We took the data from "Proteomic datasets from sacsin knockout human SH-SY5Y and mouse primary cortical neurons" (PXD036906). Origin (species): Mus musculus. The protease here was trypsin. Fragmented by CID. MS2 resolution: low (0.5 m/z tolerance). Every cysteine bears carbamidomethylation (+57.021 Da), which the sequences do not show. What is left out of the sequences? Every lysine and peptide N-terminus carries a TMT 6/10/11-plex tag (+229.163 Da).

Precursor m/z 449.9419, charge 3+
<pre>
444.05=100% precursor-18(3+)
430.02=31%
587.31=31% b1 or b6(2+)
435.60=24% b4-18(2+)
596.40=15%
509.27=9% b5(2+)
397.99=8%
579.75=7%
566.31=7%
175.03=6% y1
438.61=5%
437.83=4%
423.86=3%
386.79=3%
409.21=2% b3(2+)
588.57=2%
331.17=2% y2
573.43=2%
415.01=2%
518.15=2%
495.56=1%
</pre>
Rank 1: KTEAERR
P(correct): 99%
Runners-up: none found
Molecular formula: C51[13C]8H104N16[15N]2O17
Mass error: +0.2 ppm
Cleavages seen: 3 of 6
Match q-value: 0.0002
Residues the ladder does not order: K1-E3, A4-E5